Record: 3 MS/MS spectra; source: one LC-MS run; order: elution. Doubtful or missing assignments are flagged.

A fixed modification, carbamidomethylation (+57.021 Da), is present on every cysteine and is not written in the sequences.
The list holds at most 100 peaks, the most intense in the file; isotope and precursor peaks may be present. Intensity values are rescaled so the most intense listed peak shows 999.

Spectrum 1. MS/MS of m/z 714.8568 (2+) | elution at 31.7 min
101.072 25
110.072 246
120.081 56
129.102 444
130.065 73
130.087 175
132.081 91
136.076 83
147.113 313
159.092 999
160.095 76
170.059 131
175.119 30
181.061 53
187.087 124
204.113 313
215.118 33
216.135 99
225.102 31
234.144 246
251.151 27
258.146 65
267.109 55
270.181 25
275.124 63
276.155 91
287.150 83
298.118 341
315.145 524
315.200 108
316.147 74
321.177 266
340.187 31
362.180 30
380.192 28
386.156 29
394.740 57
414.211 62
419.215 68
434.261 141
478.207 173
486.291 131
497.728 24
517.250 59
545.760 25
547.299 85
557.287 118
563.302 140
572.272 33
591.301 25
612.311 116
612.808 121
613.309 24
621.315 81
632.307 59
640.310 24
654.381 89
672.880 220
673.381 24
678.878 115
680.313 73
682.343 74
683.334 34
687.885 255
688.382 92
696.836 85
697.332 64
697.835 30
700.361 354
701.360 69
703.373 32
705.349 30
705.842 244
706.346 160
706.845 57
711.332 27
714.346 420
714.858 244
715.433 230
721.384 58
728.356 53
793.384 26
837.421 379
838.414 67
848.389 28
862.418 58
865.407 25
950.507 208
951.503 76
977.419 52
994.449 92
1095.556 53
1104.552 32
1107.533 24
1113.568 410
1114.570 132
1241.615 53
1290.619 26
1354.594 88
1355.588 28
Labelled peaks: y1 +K = 147.113; y2 +S = 234.144; y3 +S = 321.177; y4 +L = 434.261; y5 +E = 563.302; y6 +H = 700.361; y7 +H = 837.421; y7^2+ = 419.215; y8 +L = 950.507; y9 +Y = 1113.568; y9^2+ = 557.287; y10 +Q = 1241.615; y10^2+ = 621.315; b2 +WQ = 315.145; b3 +Y = 478.207; b5 +LH = 728.356; b6 +H = 865.407; b7 +E = 994.449; b7^2+ = 497.728; b8 +L = 1107.533; y1-18 = 129.102; y1-17 = 130.087; y2-18 = 216.135; y6-18 = 682.343; y6-17 = 683.334; y9-18 = 1095.556; y10-18^2+ = 612.311; y10-17^2+ = 612.808; b2-17 = 298.118; b5-17 = 711.332; b6-17 = 848.389; b7-17 = 977.419; b8-17^2+ = 545.760; a2 = 287.150; parent-18^2+ = 705.349; parent-17^2+ = 705.842; internal LH = 251.151; internal HE = 267.109; internal HH = 275.124; internal HEL-18 = 362.180; internal HEL = 380.192; internal YLH = 414.211; internal LHHE = 517.250; immonium Q = 101.072; immonium H = 110.072; immonium Y = 136.076; immonium W = 159.092; immonium W 13C = 160.095; b2 13C = 316.147; y10-17^2+ 13C = 613.309; y6 13C = 701.360; parent-17^2+ 13C = 706.346; parent-17^2+ 13C2 = 706.845; y8 13C = 951.503; y9 13C = 1114.570
Top hit: WQYLHHELSSK as its M+1 isotope (confident)
Share of listed intensity explained: 66%
Order not shown by the fragments: none

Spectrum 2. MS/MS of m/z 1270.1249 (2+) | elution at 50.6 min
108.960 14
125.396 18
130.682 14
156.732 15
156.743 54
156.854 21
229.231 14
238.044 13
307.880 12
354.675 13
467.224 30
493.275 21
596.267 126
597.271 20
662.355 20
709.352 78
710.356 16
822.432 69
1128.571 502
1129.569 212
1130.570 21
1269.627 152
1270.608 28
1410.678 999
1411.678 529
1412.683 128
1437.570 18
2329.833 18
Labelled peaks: -
Top hit: no reliable match

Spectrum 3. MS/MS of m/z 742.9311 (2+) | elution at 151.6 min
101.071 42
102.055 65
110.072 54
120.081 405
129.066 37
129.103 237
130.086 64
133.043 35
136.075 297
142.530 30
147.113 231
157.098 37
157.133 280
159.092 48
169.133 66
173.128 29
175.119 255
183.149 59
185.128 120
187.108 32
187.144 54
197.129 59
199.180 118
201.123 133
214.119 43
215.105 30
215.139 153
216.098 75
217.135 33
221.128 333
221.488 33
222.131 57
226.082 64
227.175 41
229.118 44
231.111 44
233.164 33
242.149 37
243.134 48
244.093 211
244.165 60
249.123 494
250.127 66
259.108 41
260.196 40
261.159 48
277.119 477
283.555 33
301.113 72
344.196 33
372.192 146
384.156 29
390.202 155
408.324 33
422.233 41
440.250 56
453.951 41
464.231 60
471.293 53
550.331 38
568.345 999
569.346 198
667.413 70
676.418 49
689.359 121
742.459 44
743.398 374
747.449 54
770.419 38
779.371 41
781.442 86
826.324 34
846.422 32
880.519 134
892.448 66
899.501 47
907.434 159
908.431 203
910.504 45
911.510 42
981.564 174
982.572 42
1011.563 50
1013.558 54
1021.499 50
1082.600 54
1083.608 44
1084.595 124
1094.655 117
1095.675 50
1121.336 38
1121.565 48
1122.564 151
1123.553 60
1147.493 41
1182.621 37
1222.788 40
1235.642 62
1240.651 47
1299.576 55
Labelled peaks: y1 +K = 147.113; y2 +I = 260.196; y4 +PN = 471.293; y5 +P = 568.345; y6 +V = 667.413; y8 +VN = 880.519; y9 +T = 981.564; y10 +L = 1094.655; b2 +EF = 277.119; b3 +I = 390.202; b9 = 1013.558; y1-18 = 129.103; y1-17 = 130.086; b2-18 = 259.108; b3-18 = 372.192; a1 = 102.055; a2 = 249.123; internal VP-28 = 169.133; internal TV-28 = 173.128; internal LT-28 = 187.144; internal VP = 197.129; internal IL-28 = 199.180; internal TV = 201.123; internal VN = 214.119; internal LT = 215.139; internal IL = 227.175; internal FI-28 = 233.164; internal FI = 261.159; immonium F = 120.081; a2 13C = 250.127; y5 13C = 569.346; y9 13C = 982.572
Top hit: EFILTVNVPPNIK as its M+1 isotope (confident)
Share of listed intensity explained: 49%
Order not shown by the fragments: E1-F2, V6-N7, P10-N11

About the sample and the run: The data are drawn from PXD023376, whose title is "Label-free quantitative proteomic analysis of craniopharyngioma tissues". The sample was taken from Homo sapiens. Conditions of this sample: material: tumor tissue; clinical group: adamantinomatous craniopharyngioma. Digestion enzyme: trypsin. Instrument used: Q Exactive Plus. Fragmentation used: HCD.